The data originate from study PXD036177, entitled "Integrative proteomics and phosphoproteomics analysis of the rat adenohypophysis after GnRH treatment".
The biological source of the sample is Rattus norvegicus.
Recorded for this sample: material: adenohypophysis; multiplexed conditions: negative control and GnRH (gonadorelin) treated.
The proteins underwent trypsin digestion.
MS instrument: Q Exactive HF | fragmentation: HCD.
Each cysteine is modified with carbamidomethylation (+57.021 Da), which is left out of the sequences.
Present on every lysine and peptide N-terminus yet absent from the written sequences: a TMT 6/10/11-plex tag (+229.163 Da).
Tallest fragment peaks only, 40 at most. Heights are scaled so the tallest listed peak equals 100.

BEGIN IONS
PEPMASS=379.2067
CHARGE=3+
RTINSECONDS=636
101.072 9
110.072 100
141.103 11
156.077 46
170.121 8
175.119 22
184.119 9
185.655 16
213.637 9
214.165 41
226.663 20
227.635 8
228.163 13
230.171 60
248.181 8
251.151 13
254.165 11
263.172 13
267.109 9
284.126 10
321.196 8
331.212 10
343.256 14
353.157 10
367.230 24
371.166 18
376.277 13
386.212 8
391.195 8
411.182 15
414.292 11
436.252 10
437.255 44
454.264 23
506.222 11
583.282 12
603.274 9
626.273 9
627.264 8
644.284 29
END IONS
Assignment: HSVGELQH - 90%
Mods: only the fixed ones; Calculated monoisotopic mass: 1134.5985 Da; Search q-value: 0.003; Protein match: Carnitine O-palmitoyltransferase 2, mitochondrial (Cpt2, P18886)
Fragment matches: imm H at 110.072, cleaved tag at 230.171, y(1) at 156.077, b(1) at 367.230, b(2) at 454.264, y(5) at 583.282, b(2)-H2O at 436.252, y(2)-NH3 at 267.109, b(1)²⁺ at 184.119, imm Q at 101.072, b(2)²⁺ at 227.635